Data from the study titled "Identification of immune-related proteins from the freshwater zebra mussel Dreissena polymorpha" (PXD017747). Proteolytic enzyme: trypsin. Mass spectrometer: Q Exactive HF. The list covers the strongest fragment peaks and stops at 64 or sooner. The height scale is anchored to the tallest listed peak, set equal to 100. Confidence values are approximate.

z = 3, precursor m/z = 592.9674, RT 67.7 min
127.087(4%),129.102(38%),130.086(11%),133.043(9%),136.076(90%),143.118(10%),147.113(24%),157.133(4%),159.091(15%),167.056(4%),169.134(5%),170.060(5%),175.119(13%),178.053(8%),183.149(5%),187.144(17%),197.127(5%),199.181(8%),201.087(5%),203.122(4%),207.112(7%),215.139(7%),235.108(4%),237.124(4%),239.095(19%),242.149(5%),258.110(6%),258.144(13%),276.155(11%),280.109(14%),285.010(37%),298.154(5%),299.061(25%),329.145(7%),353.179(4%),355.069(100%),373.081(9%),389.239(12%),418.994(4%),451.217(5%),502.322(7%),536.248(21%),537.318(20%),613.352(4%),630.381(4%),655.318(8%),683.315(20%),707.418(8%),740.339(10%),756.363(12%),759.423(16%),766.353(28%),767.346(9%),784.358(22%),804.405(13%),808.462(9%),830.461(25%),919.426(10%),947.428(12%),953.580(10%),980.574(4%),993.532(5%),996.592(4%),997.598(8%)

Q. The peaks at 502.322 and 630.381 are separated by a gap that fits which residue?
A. The separation is 128.059, consistent with glutamine (Q) at residue mass 128.059.

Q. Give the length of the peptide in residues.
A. Peptide length = 14 residues.

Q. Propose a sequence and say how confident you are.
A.
1) YRSEFTYAEQLLEK (almost certain)

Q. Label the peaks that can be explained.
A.
147.11  y1
276.16  y2
389.24  y3
502.32  y4
630.38  y5
759.42  y6
830.46  y7
993.53  y8
536.25  b4
683.32  b5
784.36  b6
947.43  b7
129.10  y1-H2O
130.09  y1-NH3
258.14  y2-H2O
613.35  y5-NH3
766.35  b6-H2O
655.32  a5
756.36  a6
919.43  a7
329.15  internal-AEQ
136.08  immonium Y

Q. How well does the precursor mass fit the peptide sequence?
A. Since the calculated m/z is 592.9649, the error works out to +4.1 ppm.

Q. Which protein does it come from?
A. Uncharacterized protein (DPMN_142426, A0A9D4JNG6), residues 24 to 37.